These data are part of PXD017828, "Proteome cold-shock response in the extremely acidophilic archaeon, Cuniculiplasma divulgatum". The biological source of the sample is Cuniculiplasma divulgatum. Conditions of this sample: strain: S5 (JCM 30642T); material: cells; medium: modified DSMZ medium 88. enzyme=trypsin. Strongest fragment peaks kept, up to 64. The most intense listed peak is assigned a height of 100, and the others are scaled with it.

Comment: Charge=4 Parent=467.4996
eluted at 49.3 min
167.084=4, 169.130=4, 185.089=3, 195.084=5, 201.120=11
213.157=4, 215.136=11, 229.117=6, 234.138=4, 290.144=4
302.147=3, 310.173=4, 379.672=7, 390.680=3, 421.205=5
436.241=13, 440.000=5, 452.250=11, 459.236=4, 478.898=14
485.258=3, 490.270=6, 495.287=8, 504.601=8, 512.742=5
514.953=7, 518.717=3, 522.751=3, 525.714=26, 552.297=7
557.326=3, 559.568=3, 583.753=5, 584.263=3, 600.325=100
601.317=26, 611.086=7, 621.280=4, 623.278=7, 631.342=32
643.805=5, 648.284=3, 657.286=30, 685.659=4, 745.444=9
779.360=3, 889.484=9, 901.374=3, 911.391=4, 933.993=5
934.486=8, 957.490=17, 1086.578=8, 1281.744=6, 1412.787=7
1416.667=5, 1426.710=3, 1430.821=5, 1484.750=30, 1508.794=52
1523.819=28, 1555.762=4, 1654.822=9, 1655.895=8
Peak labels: y12+ at 1426.710 | y13+ +E at 1555.762 | y14+ +V at 1654.822 | b2+ +IV at 213.157 | precursor++ at 933.993 | precursor++ 13C at 934.486
Call: IVVEAAC(cam)EHFKEPLPK
Confidence: 60%
Alternative assignments: none